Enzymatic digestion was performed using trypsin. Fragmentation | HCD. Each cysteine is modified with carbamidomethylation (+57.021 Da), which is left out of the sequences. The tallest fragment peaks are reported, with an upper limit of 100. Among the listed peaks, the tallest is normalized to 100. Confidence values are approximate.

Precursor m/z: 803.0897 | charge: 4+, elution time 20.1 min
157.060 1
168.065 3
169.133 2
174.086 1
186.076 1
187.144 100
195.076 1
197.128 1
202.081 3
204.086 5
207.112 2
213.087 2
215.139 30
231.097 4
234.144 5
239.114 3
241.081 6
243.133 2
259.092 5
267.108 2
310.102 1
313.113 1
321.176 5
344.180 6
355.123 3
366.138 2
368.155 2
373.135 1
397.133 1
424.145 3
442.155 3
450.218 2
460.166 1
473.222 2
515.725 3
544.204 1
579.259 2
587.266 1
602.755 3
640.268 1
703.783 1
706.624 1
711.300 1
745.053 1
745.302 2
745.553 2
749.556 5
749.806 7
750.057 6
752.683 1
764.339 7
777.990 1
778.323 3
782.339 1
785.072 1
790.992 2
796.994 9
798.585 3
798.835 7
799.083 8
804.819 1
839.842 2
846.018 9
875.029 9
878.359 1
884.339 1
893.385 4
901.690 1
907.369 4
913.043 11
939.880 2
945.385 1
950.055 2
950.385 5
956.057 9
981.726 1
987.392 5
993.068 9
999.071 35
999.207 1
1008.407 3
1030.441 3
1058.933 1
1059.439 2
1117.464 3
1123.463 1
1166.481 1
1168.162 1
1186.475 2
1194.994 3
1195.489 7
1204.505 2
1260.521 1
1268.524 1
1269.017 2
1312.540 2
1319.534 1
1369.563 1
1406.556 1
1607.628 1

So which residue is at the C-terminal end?
Lysine, written K.

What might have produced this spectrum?
  TIEENSFGSQTHEAASNSDSSHEGQEESSK	99%

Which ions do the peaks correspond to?
ion	m/z
internal-NS-CO	174.086
a2	187.144
b2-H2O	197.128
internal-NS	202.081
b2	215.139
internal-EE-CO	231.097
y2	234.144
internal-TH	239.114
internal-EE-H2O	241.081
internal-IE	243.133
internal-EE	259.092
internal-HE	267.108
y3	321.176
b3	344.180
internal-EEN-H2O	355.123
internal-THE	368.155
internal-EEN	373.135
y4	450.218
internal-EENS	460.166
b4	473.222
y9 2+	515.725
y5	579.259
b5	587.266
y11 2+	602.755
y13 2+	703.783
y28 4+	749.556
y28 4+ isotope	749.806
y28 4+ 2nd isotope	750.057
y7	764.339
y22 3+	777.990
y22 3+ isotope	778.323
y23 3+	796.994
precursor-H2O 4+	798.585
precursor-NH3 4+	798.835
precursor-NH3 4+ isotope	799.083
y16 2+	839.842
y24 3+	846.018
y25 3+	875.029
y8	893.385
y26 3+	913.043
y18 2+	939.880
y27 3+	956.057
y28 3+	999.071
y19 2+	1008.407
y9	1030.441
y20 2+	1058.933
y20 2+ isotope	1059.439
y10	1117.464
y22 2+	1166.481
y23 2+	1194.994
y23 2+ isotope	1195.489
y11	1204.505
y24 2+	1268.524
y24 2+ isotope	1269.017
y12	1319.534
y13	1406.556
y15	1607.628